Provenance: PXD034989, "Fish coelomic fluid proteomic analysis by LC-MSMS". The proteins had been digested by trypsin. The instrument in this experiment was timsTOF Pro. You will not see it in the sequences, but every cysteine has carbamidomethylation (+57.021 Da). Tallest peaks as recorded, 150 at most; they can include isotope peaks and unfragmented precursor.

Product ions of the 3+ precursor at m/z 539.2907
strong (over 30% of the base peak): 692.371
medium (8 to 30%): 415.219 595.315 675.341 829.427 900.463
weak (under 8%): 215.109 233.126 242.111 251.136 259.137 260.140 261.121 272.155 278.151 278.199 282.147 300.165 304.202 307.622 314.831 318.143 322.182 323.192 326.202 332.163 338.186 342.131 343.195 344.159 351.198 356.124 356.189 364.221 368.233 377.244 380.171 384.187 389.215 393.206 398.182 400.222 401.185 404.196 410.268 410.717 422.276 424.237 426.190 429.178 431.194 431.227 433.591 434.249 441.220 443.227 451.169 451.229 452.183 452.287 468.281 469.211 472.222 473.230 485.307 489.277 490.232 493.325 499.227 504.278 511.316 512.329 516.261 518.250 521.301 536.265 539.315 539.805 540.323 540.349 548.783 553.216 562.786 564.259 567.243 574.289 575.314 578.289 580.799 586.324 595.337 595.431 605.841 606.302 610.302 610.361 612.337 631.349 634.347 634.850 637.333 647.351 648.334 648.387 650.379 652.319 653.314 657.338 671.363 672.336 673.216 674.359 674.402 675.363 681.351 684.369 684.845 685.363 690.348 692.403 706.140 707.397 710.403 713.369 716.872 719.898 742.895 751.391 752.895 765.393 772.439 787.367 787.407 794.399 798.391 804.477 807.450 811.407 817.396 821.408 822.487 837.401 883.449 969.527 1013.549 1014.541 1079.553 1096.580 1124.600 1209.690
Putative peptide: IATGLM(+15.99)LAHPYGVTR
Posterior probability: 90%
Elemental formula: C72H118N20O20S; Calculated mass: 1614.8552 Da; Precursor mass error: -3.0 ppm; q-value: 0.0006; Stretches of unproven order: I1-G4, Y11-R15
Assignments: 233.126 = int. PY-CO, 259.137 = y2-NH3, 261.121 = int. PY, 318.143 = int. PYG, 332.163 = int. M(+15.99)LA, 343.195 = b4, 398.182 = int. HPY, 415.219 = y7^2, 431.227 = int. GLM(+15.99)L, 539.315 = b6-CH4SO, 578.289 = y5-NH3, 580.799 = y10^2, 595.315 = y5, 637.333 = y11^2, 657.338 = y12-NH3^2, 674.359 = y6-H2O, 675.341 = y6-NH3, 675.363 = y6-H2O+i, 692.371 = y6, 742.895 = y14-H2O^2, 811.407 = y7-H2O, 829.427 = y7, 883.449 = y8-NH3, 900.463 = y8, 1013.549 = y9, 1096.580 = y10-CH4SO